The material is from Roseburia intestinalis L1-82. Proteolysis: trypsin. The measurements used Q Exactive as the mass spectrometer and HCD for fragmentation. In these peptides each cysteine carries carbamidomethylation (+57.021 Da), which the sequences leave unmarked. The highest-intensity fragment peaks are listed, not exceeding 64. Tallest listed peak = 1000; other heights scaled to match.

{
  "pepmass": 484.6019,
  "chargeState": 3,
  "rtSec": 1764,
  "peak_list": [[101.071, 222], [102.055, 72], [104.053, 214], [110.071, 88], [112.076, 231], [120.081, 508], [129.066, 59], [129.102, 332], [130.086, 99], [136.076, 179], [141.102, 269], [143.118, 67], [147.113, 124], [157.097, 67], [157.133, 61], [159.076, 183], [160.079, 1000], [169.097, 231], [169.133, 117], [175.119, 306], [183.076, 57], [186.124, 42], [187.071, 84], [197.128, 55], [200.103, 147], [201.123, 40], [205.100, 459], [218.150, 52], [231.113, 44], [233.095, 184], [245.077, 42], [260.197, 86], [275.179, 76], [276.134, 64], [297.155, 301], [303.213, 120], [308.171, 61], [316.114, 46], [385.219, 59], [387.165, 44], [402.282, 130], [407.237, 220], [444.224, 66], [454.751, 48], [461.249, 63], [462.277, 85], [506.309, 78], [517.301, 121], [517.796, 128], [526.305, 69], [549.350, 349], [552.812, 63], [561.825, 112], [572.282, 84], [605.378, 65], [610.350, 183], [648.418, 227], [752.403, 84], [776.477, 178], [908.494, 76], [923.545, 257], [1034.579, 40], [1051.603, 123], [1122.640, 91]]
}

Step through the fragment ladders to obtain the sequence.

Taking the precursor at m/z 484.6019 with its charge of 3+, we get a neutral mass of 1450.784 Da.

Series: y; read from: C-terminus; start: water plus a proton (19.018):
y1 175.119: +156.101 = R
y2 303.213: +128.094 = K
y3 402.282: +99.069 = V
y4 549.350: +147.068 = F
y5 648.418: +99.068 = V
y6 776.477: +128.059 = Q
y7 923.545: +147.068 = F
y8 1051.603: +128.058 = Q
y9 1122.640: +71.037 = A
MH+ - last y ion: 329.15 = a stretch that the mass alone does not identify

Reading, N- to C-terminus: <gap 329.15>AQFQVFVKR (unresolved stretches are given as masses).

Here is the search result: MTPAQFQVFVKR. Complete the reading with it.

MTP weighs 329.141, for the gap of 329.15.
Whole peptide: calculated 1450.775 Da, measured 1450.784.

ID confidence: confident, 99%
Fragment assignments:
Imm-Q	101.07
Imm-M	104.05
Imm-F	120.08
int(PA-CO)	141.10
int(PA)	169.10
y1	175.12
int(AQ)	200.10
a2	205.10
b2	233.10
y4^2	275.18
int(QF)	276.13
int(PAQ)	297.16
y2	303.21
y3	402.28
y10^3	407.24
int(PAQF)	444.22
y7^2	462.28
y8-NH3^2	517.80
y8^2	526.31
y4	549.35
y9^2	561.83
int(PAQFQ)	572.28
y10^2	610.35
y5	648.42
y6	776.48
y7	923.55
y8-NH3	1034.58
y8	1051.60
y9	1122.64